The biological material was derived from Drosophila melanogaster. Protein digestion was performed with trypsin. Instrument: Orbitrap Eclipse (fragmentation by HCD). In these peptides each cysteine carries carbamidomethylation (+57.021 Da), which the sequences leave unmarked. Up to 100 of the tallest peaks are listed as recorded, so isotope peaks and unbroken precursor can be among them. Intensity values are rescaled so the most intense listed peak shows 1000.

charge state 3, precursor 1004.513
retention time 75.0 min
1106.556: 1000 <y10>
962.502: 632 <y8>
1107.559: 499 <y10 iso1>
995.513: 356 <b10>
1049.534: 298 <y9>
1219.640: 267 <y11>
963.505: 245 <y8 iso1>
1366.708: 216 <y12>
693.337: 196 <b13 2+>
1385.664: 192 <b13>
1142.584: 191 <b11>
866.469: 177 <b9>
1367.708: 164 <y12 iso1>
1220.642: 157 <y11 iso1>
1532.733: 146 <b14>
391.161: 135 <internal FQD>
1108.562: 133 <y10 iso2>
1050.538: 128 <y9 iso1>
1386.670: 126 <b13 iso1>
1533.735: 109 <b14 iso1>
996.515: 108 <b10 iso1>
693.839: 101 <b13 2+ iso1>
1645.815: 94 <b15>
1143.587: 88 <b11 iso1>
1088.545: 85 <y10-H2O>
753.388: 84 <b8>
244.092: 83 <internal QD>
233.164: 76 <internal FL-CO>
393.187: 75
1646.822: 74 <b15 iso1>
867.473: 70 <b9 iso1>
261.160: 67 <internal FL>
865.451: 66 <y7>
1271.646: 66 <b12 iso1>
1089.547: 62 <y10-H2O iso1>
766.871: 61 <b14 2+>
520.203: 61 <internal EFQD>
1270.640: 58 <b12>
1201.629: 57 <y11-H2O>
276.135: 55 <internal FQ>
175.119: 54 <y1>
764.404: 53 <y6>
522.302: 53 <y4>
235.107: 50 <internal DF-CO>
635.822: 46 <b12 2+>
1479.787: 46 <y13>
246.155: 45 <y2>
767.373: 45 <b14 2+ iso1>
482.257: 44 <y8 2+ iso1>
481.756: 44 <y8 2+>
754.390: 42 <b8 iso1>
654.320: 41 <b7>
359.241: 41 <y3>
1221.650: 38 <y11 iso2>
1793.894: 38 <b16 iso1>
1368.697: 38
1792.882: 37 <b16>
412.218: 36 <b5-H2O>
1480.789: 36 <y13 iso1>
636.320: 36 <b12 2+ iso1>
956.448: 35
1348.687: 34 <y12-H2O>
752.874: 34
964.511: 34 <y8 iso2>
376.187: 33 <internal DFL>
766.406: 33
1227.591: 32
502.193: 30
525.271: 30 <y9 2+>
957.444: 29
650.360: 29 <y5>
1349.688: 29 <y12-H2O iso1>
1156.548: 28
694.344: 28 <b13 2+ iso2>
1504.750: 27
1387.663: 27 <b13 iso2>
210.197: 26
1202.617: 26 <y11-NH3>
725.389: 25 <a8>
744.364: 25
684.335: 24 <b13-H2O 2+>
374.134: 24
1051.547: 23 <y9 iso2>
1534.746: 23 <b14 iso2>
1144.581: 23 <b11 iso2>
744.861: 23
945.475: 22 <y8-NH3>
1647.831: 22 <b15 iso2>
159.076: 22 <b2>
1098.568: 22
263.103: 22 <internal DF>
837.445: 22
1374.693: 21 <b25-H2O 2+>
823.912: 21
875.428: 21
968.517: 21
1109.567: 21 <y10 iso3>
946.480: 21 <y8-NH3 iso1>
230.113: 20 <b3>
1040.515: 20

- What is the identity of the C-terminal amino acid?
  R, that is, arginine.

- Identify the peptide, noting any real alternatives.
  SAATVSHVLEFQDFLFLGSPTNQYLAR
Probability correct: 0.99

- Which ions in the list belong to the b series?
  b2, b3, b7, b8, b9, b10, b11, b12, b13, b14, b15 and b16.

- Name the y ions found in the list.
  y1, y2, y3, y4, y5, y6, y7, y8, y9, y10, y11, y12 and y13.

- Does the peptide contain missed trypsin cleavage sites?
  There are none.